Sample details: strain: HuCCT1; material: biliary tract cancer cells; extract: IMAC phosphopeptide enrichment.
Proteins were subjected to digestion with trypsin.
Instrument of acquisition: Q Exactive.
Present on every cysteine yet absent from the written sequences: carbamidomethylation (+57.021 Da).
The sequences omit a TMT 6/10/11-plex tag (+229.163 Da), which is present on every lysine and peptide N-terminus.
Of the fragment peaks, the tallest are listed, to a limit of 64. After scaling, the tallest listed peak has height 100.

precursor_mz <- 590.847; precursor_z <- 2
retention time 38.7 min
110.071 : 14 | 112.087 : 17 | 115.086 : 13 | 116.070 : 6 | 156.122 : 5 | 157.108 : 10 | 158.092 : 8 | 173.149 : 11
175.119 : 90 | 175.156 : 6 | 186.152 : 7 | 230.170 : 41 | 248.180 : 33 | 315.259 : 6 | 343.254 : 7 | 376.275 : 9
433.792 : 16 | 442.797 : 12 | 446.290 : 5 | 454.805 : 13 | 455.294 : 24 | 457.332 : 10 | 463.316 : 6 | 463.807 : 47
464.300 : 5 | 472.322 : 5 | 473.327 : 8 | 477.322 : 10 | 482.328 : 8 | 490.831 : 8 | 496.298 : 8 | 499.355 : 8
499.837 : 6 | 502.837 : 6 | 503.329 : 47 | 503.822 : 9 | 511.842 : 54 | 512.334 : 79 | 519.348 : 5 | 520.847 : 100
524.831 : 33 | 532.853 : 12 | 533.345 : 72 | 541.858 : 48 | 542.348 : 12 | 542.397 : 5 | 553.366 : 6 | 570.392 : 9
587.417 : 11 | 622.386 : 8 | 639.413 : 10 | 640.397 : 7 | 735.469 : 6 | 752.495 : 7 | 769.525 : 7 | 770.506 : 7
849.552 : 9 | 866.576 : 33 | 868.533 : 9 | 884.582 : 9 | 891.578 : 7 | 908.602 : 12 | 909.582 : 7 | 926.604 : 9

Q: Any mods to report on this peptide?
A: Yes. What should be reported: phosphorylation on S4.

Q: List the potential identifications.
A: LRAS(ph)IRR, 99%

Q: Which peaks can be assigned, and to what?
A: 112.087 is imm(R-NH3) | 157.108 is y1-H2O | 158.092 is y1-NH3 | 175.119 is y1 | 230.170 is cleaved tag | 315.259 is a1 | 343.254 is b1 | 454.805 is b6-H3PO4^2 | 482.328 is b2-NH3 | 499.355 is b2 | 541.858 is parent-H3PO4^2 | 542.397 is a3 | 553.366 is b3-NH3 | 570.392 is b3 | 639.413 is b4-H3PO4 | 752.495 is b5-H3PO4 | 908.602 is b6-H3PO4